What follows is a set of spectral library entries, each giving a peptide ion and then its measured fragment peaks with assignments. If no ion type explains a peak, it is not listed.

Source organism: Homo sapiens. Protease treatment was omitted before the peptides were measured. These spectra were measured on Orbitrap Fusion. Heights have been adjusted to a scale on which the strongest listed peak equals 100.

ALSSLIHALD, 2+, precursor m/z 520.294
{86.096, 100} "imm. L/I"
{110.071, 23} "imm. H"
{134.045, 5} "y1+"
{157.134, 60} "a2+"
{185.129, 26} "b2+"
{322.187, 8} "int. IHA"
{341.180, 3} "b4-H2O+"
{388.227, 4} "b8-H2O++"
{397.232, 2} "b8++"
{419.230, 4} "y8-H2O++"
{428.233, 6} "y8++"
{435.271, 3} "int. LIHA"
{444.768, 3} "b9-H2O++"
{455.225, 16} "y4+"
{472.277, 4} "b5+"
{568.309, 13} "y5+"
{681.391, 6} "y6+"
{722.418, 15} "b7+"
{768.422, 13} "y7+"
{775.447, 4} "b8-H2O+"
{793.457, 16} "b8+"
{855.456, 100} "y8+"
{906.539, 34} "b9+"
{1039.583, 93} "parent+"
Posterior probability: 0.99

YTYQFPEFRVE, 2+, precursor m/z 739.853
{120.080, 18} "imm. F"
{136.075, 79} "imm. Y"
{237.123, 28} "a2+"
{247.108, 17} "b2-H2O+"
{265.118, 14} "b2+"
{410.172, 10} "b3-H2O+"
{550.298, 27} "y4+"
{703.310, 9} "b5+"
{776.394, 100} "y6+"
{923.462, 32} "y7+"
{1034.496, 17} "y8-NH3+"
{1051.521, 9} "y8+"
Posterior probability: 0.99